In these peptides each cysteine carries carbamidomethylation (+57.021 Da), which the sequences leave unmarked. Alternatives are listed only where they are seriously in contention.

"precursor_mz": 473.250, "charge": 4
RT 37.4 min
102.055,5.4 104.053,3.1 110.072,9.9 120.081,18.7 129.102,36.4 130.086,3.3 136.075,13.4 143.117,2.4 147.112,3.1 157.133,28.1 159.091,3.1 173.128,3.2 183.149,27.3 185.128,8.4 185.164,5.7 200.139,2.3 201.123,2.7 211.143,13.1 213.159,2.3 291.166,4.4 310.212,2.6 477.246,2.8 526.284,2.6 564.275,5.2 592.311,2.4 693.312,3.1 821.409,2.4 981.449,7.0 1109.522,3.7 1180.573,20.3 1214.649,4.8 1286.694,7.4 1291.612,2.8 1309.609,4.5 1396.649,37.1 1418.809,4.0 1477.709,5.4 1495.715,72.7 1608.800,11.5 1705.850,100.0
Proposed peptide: ALPIVSEAKCKESWGSK - 99%
Calculated mass: 1888.9717 Da; Explained intensity: 86%; Bonds covered: 14 of 16; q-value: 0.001; Precursor neutral mass: 1888.971 Da; Residues the ladder does not order: A1-L2, G15-S16
Peaks accounted for:
102.055  Imm-E
129.102  y1-18
130.086  y1-17
147.112  y1
157.133  a2
159.091  Imm-W
183.149  int LP-28
185.128  b2
185.164  int IV-28
200.139  int AK
211.143  int LP
213.159  int IV
291.166  y3
310.212  int PIV
477.246  y4
526.284  b10-18^2
564.275  y5
693.312  y6
821.409  y7
981.449  y8
1109.522  y9
1180.573  y10
1291.612  y11-18
1309.609  y11
1396.649  y12
1477.709  y13-18
1495.715  y13
1608.800  y14
1705.850  y15

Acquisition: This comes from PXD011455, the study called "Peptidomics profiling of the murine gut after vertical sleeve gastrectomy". The biological source of the sample is Mus musculus. The sample: extract: 80% acetonitrile supernatant, HLB solid phase extraction, reduced and alkylated peptides. Peptides analyzed as is, no protease digest. Data were collected on Q Exactive.